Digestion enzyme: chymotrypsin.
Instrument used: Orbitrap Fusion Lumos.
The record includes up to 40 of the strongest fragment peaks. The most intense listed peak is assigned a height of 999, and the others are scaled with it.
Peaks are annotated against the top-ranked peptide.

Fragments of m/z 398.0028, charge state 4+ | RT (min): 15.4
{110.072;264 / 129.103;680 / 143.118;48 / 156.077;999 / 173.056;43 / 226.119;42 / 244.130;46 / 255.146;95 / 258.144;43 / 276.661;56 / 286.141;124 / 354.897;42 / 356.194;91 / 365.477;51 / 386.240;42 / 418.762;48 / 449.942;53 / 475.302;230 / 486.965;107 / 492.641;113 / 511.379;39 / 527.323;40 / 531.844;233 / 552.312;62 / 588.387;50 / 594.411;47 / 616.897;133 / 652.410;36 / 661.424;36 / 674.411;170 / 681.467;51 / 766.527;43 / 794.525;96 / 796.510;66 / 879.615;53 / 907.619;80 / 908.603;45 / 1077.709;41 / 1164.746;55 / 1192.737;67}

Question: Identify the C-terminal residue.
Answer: H = histidine.

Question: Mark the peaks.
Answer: 156.077 [y1], 110.072 [Imm-H], 531.844 [y9^2+], 475.302 [y8^2+], 674.411 [y12^2+], 616.897 [y11^2+], 286.141 [internal-DGL], 492.641 [y13^3+], 255.146 [y2], 356.194 [y3], 552.312 [y5], 276.661 [y5^2+], 449.942 [y12^3+], 588.387 [y10^2+], 418.762 [y7^2+], 244.130 [internal-KD], 173.056 [internal-DG], 354.897 [y9^3+], 527.323 [b5]

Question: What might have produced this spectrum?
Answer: IKDGLIIRKPVTVH
Conf.: 99%

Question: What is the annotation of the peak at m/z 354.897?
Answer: Ion y9^3+ is the peak at m/z 354.897: the last 9 residues (IIRKPVTVH), charge 3+.

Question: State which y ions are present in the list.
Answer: y1, y2, y3, y5, y7, y8, y9, y10, y11, y12 and y13.

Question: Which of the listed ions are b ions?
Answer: b5.

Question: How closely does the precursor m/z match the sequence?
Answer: The computed m/z is 398.0029; the error is therefore -0.2 ppm.